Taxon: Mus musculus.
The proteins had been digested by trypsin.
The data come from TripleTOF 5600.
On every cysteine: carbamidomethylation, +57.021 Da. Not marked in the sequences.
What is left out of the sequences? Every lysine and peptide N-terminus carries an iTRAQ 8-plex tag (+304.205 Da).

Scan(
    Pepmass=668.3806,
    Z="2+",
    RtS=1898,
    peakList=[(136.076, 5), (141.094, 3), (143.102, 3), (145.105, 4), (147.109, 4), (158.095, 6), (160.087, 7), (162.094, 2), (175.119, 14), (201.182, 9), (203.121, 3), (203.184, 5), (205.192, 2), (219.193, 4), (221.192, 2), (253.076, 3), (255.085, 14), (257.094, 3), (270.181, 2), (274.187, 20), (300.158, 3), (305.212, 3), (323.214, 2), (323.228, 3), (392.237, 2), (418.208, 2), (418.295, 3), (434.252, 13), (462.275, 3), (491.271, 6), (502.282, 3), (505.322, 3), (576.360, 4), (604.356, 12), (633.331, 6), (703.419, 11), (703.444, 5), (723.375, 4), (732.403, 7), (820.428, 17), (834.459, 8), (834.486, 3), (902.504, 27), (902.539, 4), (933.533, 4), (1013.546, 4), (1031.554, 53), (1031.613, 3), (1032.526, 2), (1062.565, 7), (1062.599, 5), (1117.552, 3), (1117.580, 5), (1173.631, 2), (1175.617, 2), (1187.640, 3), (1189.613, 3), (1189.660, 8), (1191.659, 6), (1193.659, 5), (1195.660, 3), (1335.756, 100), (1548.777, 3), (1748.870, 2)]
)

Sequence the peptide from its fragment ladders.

The precursor's neutral mass is 1334.747 Da, given m/z 668.3806 and charge 2+.

With water plus a proton (19.018) as the starting point, the y ladder from the C-terminus reads:
y1 175.119: +156.101 = R
y2 274.187: +99.068 = V
y 633.331: +359.144 = a gap of unknown composition
y 732.403: +99.072 = V
y 902.504: +170.101 = possibly A + V, or G + L/I
From the last y ion to the intact peptide (MH+): 433.25 = E with the terminal +304.21

b ladder from the N-terminus, baseline proton = 1.007:
b1 434.252: +433.245 = E with the terminal +304.21
b2 491.271: +57.019 = G
b3 604.356: +113.085 = L/I
b4 703.419: +99.063 = V
b5 834.459: +131.040 = M
b6 933.533: +99.074 = V
b7 1062.565: +129.032 = E
The last b ion falls 255.18 short of MH+ minus water, which corresponds to possibly R + V

With a calculated mass of 1334.753 Da, EGLVMVEVR is the matched peptide. The ladders do not distinguish L from I.

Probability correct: 0.99
Fragment ions:
- 158.10: y_1-NH3
- 175.12: y_1
- 270.18: int(GLV)
- 274.19: y_2
- 305.21: whole tag
- 434.25: b_1
- 491.27: b_2
- 576.36: a_3
- 604.36: b_3
- 633.33: y_5
- 703.42: b_4
- 732.40: y_6
- 834.46: b_5
- 902.50: y_8
- 933.53: b_6
- 1062.57: b_7
- 1335.76: precursor